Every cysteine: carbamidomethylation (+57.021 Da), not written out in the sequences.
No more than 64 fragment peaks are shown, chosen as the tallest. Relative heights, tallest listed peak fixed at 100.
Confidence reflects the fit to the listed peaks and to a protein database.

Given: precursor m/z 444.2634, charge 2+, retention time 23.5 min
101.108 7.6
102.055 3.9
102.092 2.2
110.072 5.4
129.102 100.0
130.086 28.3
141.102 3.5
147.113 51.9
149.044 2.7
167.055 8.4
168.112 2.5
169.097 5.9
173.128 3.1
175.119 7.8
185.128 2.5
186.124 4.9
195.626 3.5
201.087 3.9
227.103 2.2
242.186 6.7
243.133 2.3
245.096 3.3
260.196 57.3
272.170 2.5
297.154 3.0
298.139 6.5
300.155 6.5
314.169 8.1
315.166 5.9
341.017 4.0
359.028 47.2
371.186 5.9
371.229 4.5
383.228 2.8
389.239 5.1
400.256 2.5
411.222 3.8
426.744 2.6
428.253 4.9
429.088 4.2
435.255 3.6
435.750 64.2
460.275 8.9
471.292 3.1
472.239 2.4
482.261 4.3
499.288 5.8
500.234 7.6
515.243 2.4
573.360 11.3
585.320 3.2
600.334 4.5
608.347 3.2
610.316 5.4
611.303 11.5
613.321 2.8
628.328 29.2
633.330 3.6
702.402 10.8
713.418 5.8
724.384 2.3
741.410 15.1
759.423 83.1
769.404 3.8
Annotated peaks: 147.113 y1 | 260.196 y2 | 389.239 y3 | 460.275 y4 | 573.360 y5 | 702.402 y6 | 759.423 y7 | 186.124 b2 | 315.166 b3 | 428.253 b4 | 499.288 b5 | 628.328 b6 | 741.410 b7 | 129.102 y1-H2O | 130.086 y1-NH3 | 242.186 y2-H2O | 371.229 y3-H2O | 168.112 b2-H2O | 169.097 b2-NH3 | 297.154 b3-H2O | 298.139 b3-NH3 | 411.222 b4-NH3 | 482.261 b5-NH3 | 610.316 b6-H2O | 611.303 b6-NH3 | 724.384 b7-NH3 | 101.108 a1 | 400.256 a4 | 471.292 a5 | 600.334 a6 | 713.418 a7 | 435.255 precursor-H2O^2+ | 435.750 precursor-NH3^2+ | 185.128 LA internal | 201.087 AE internal | 243.133 EL internal | 300.155 GEL internal | 314.169 ELA internal | 102.055 imm(E)
Call: KGELAELK (99%)
Precursor error: -0.2 ppm; Explained intensity: 81%; Backbone bonds with an ion: 7 of 7; Observed mass: 886.512 Da; Residues whose order the peaks leave open: none

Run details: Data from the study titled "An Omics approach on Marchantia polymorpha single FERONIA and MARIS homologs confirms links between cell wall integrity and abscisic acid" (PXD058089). Sample: Marchantia polymorpha. Sample conditions: run type: fraction series; material: thallus with rhizoids; pooled conditions: Tak-1, Tak-2, Mpfer-1, Mpmri-1; extract: strong cation exchange fractionation; fraction: SCX fraction 8. Digest: trypsin. MS2 spectra: HCD, acquired on Q Exactive Plus.